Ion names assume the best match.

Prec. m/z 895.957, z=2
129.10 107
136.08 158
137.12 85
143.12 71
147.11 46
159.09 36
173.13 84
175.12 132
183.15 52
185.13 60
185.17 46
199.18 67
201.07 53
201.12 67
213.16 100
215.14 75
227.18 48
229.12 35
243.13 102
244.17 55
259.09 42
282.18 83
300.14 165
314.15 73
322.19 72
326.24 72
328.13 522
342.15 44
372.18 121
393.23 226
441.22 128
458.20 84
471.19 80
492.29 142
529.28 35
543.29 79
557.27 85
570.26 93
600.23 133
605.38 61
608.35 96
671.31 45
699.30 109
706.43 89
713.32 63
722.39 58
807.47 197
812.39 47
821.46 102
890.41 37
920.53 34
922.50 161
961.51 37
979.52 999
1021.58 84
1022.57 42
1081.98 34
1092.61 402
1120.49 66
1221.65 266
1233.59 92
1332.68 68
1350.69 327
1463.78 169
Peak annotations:
y1 +R	175.12
y2 +F	322.19
y3 +A	393.23
y4 +V	492.29
y5 +I	605.38
y6 +T	706.43
y7 +T	807.47
y8 +D	922.50
y9 +G	979.52
y10 +L	1092.61
y11 +E	1221.65
y12 +E	1350.69
y13 +I	1463.78
b2 +VC[Nethylmaleimide]	328.13
b3 +I	441.22
b4 +E	570.26
b5 +E	699.30
b6 +L	812.39
y9-H2O	961.51
y12-H2O	1332.68
a2	300.14
a5	671.31
internal IV-CO	185.17
internal IV	213.16
internal TI	215.14
internal IE	243.13
internal EE	259.09
internal C[Nethylmaleimide]I-CO	314.15
internal C[Nethylmaleimide]I	342.15
internal IEE	372.18
internal C[Nethylmaleimide]IE	471.19
internal C[Nethylmaleimide]IEE	600.23
Candidate sequences:
  VC[Nethylmaleimide]IEELGDTTIVAFR	0.99
Elemental formula: C79H127N19O26S | Calculated monoisotopic mass: 1789.8920 Da | Explained intensity: 71% | Bonds covered: 13 of 14 | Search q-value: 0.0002 | Neutral mass: 1789.899 Da | Residues the ladder does not order: V1-C2

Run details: Source species: Drosophila melanogaster. Conditions of this sample: strain: S2R+; material: cells; silac mix: Hakai knockdown (heavy) vs lacZ control knockdown (light), forward. The digest was prepared with trypsin. Spectra were acquired by HCD fragmentation; the instrument was Q Exactive Plus.